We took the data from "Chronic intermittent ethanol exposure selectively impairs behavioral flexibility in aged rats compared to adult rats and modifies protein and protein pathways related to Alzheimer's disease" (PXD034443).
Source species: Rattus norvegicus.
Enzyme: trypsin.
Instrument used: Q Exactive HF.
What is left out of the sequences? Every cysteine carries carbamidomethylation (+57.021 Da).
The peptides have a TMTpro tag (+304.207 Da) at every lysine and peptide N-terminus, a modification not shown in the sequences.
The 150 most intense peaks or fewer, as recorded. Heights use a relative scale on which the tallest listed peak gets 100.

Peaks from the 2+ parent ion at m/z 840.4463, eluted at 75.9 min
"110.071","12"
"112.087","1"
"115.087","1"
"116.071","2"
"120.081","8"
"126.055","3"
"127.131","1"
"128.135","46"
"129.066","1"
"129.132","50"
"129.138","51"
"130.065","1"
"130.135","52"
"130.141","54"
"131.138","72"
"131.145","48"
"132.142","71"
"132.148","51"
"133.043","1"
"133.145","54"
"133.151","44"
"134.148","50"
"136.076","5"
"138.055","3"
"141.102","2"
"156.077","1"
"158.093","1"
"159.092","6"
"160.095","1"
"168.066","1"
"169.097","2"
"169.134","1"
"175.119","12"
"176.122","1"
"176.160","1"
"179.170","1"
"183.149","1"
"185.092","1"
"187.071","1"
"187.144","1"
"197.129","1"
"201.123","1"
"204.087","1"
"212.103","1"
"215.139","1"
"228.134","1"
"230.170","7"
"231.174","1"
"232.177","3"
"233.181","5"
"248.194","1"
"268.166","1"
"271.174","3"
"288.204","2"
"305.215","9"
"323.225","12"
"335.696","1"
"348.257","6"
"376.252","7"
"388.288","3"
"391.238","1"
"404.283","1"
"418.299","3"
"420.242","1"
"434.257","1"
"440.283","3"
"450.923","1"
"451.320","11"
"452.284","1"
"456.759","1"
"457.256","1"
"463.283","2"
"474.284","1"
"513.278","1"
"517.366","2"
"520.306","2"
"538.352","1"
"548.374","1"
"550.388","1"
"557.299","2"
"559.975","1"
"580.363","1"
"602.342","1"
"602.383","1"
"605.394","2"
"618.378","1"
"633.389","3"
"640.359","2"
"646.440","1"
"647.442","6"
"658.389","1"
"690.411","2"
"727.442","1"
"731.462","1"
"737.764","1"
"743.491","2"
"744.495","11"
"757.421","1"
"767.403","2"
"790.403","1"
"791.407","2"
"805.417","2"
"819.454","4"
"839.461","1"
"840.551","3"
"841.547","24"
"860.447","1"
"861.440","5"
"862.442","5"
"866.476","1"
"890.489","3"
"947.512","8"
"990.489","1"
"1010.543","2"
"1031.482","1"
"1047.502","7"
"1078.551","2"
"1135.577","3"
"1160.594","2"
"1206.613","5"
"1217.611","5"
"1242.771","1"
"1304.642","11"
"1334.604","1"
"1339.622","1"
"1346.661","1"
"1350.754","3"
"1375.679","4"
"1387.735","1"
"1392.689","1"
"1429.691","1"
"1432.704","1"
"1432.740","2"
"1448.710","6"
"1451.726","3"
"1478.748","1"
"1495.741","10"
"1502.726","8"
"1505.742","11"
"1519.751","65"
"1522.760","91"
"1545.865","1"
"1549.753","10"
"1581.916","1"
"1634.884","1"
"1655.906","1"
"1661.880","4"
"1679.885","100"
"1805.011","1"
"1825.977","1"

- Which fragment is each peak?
  y1 +R	175.119
y2 +L	288.204
y3 +W	474.284
y5 +GA	602.342
y7 +GM	790.403
y8 +A	861.440
y9 +E	990.489
y10 +G	1047.502
y11 +L	1160.594
y12 +G	1217.611
y13 +S	1304.642
b1 +A	376.252
b2 +S	463.283
b3 +G	520.306
b4 +L	633.389
b5 +G	690.411
b6 +E	819.454
b7 +A	890.489
b8 +G	947.512
b9 +M	1078.551
b10 +G	1135.577
b11 +A	1206.613
b12 +W	1392.689
y1-NH3	158.093
y2-NH3	271.174
y3-NH3	457.256
a1	348.257
a4	605.394
prec	1679.885
immonium R-NH3	112.087
immonium W	159.092
intact tag	305.215
tag reporter	127.131
tag reporter	128.135
tag reporter	129.132
tag reporter	129.138
tag reporter	130.135
tag reporter	130.141
tag reporter	131.138
tag reporter	131.145
tag reporter	132.142
tag reporter	132.148
tag reporter	133.145
tag reporter	133.151
tag reporter	134.148
immonium W isotope	160.095
y1 isotope	176.122
y8 isotope	862.442

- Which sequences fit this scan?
  ASGLGEAGMGAWLR
Estimated confidence: 99%
Not ruled out: nothing close

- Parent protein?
  Phosphatidylinositol 3,4,5-trisphosphate 5-phosphatase 2 (Inppl1, Q9WVR3), residues 1192 to 1205.

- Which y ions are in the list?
  y1, y2, y3, y5, y7, y8, y9, y10, y11, y12 and y13.